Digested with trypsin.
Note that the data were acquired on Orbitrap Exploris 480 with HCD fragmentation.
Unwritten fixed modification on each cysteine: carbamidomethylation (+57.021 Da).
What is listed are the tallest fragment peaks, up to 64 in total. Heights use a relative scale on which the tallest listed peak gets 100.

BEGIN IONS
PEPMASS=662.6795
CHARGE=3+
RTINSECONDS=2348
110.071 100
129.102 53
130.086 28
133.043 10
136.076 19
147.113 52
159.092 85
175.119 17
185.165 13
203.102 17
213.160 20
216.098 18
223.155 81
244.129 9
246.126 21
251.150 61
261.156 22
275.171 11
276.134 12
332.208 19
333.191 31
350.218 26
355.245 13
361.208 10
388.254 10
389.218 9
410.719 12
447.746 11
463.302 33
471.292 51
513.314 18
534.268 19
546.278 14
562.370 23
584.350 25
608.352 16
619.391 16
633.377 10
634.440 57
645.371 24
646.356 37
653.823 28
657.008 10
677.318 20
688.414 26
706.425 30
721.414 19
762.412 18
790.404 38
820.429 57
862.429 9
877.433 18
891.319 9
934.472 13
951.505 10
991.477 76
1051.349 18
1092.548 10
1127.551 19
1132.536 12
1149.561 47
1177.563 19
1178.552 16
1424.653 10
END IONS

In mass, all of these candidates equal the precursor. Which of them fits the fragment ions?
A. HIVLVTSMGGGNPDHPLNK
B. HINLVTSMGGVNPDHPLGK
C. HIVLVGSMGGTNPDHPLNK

Candidate C. Matched b and y ion counts: 14 for A, 2 for B and 18 for C.

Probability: 0.99
What each peak is: imm H 110.071 | a2 223.155 | b2 251.150 | y7 820.429 | y1-H2O 129.102 | y1 147.113 | y4 471.292 | y11 1149.561 | b4 463.302 | b7 706.425 | y1-NH3 130.086 | b7-H2O 688.414 | b3 350.218 | b5 562.370 | y2 261.156 | int. IV 213.160 | b3-H2O 332.208 | int. TN 216.098 | y5 608.352 | b6 619.391 | y16+++ 546.278 | int. IV-CO 185.165 | y8 934.472 | y7++ 410.719 | y11-NH3 1132.536 | b9++ 447.746 | y10 1092.548 | b10 951.505 | y14 1424.653 | prec-NH3+++ 657.008 | y2-NH3 244.129